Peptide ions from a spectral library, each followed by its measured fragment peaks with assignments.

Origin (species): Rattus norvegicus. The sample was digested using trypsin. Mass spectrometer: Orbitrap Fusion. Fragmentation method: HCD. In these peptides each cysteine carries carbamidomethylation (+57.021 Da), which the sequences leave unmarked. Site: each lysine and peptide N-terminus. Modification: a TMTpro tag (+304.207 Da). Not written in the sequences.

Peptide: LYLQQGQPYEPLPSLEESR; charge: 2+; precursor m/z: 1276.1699
* 173.498 <17>
* 173.502 <11>
* 175.119 <20> y1
* 230.170 <20>
* 233.128 <7>
* 262.151 <26> y2
* 305.214 <37> whole tag
* 314.145 <7> internal QQG
* 390.165 <10> internal PYE
* 390.303 <36> a1
* 391.193 <13> y3
* 404.283 <9>
* 418.298 <100> b1
* 427.218 <6> internal PSLE
* 451.319 <15>
* 520.236 <8> y4
* 553.366 <17> a2
* 556.261 <9> internal PSLEE
* 581.361 <76> b2
* 633.320 <6> y5
* 666.451 <11> a3
* 694.445 <41> b3
* 794.508 <8> a4
* 800.377 <11> y7-NH3
* 817.404 <43> y7
* 822.504 <36> b4
* 839.532 <6>
* 950.562 <14> b5
* 1007.584 <12> b6
* 1024.609 <14>
* 1027.540 <60> y9
* 1107.647 <6> a7
* 1108.649 <6> a7 13C
* 1135.641 <23> b7
* 1139.578 <6>
* 1156.583 <6> y10
* 1268.161 <6>
* 1416.700 <28> y12
* 1417.702 <41> y12 13C
* 1602.781 <12>
Estimated confidence: almost certain

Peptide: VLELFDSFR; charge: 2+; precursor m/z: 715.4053
* 120.081 <20> immonium F
* 158.092 <11> y1-NH3
* 159.092 <5>
* 173.499 <9>
* 175.119 <40> y1
* 183.149 <7>
* 190.097 <5>
* 207.113 <10> internal SF-CO
* 211.144 <5>
* 230.170 <11>
* 235.107 <5> internal SF
* 243.134 <9> internal LE
* 305.161 <10> y2-NH3
* 305.214 <18> whole tag
* 322.187 <9> y2
* 376.288 <14> a1
* 392.193 <7> y3-NH3
* 404.283 <28> b1
* 409.219 <100> y3
* 419.257 <5>
* 451.320 <11>
* 517.367 <11> b2
* 524.246 <5> y4
* 577.636 <15>
* 610.659 <6>
* 634.338 <7>
* 646.409 <31> b3
* 671.314 <6> y5
* 717.446 <5>
* 759.493 <17> b4
* 784.398 <16> y6
* 1021.587 <10> b6
* 1026.525 <12> y8
* 1255.650 <5>
* 1257.660 <8>
* 1268.664 <18>
* 1269.663 <31>
* 1272.674 <28>
* 1274.681 <47>
* 1275.682 <49>
Estimated confidence: almost certain

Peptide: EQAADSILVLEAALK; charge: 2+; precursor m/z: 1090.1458
* 120.081 <13>
* 173.500 <57>
* 175.119 <11>
* 230.170 <37>
* 233.180 <15>
* 305.215 <42> whole tag
* 348.256 <12>
* 388.288 <14>
* 390.303 <12>
* 404.283 <23>
* 406.263 <13> a1
* 418.299 <27>
* 434.257 <42> b1
* 451.320 <100> y1
* 459.247 <13>
* 501.265 <13>
* 517.367 <21>
* 562.316 <30> b2
* 564.404 <33> y2
* 566.812 <15>
* 605.358 <12> a3
* 616.348 <10>
* 633.353 <33> b3
* 635.441 <32> y3
* 704.390 <23> b4
* 706.478 <34> y4
* 819.417 <55> b5
* 835.521 <20> y5
* 888.437 <18> b6-H2O
* 906.448 <51> b6
* 948.605 <28> y6
* 991.536 <14> a7
* 1001.525 <14> b7-H2O
* 1019.532 <50> b7
* 1047.673 <13> y7
* 1132.617 <55> b8
* 1160.756 <16> y8
* 1231.684 <41> b9
* 1362.701 <19>
* 1473.811 <12> b11
Estimated confidence: almost certain